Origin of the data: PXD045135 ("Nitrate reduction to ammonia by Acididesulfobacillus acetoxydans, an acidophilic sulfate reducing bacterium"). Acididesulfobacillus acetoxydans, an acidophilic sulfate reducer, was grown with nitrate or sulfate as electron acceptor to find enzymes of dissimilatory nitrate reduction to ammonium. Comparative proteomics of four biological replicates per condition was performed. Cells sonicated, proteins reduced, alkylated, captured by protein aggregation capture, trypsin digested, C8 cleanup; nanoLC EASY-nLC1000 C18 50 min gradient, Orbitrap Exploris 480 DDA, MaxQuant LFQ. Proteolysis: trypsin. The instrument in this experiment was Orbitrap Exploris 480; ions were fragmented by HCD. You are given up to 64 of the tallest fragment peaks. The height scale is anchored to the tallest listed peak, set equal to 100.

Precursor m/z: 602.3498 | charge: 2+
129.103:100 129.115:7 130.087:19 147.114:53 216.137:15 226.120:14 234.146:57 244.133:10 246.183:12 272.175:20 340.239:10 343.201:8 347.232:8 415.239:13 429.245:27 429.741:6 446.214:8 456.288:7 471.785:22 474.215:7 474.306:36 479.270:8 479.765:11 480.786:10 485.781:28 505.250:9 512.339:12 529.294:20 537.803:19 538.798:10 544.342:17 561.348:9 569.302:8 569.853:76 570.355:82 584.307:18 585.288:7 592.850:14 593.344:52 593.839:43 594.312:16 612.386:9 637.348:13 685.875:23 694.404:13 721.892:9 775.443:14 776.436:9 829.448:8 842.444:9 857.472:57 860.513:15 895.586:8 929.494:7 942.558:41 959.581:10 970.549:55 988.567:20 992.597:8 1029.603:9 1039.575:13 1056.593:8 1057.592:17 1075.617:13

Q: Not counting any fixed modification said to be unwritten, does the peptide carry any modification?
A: None to report.

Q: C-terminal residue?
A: K, lysine.

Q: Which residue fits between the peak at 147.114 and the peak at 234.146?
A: Gap 87.032: serine (S), residue mass 87.032.

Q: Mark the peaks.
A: 129.103 (y1-H2O), 129.115 (immonium R), 130.087 (y1-NH3), 147.114 (y1), 216.137 (b2), 234.146 (y2), 347.232 (y3), 429.245 (b8²⁺), 485.781 (b9²⁺), 529.294 (b10²⁺), 593.344 (parent-H2O²⁺), 593.839 (parent-NH3²⁺), 694.404 (b7), 775.443 (y7), 857.472 (b8), 942.558 (a9), 970.549 (b9), 988.567 (y9), 1039.575 (b10-H2O), 1057.592 (b10)

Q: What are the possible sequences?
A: SKGRPPAYLSK
Assignment confidence: 99%

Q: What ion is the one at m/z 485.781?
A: The ion b9²⁺ gives the peak at m/z 485.781; it corresponds to the first 9 residues (SKGRPPAYL), charge 2+.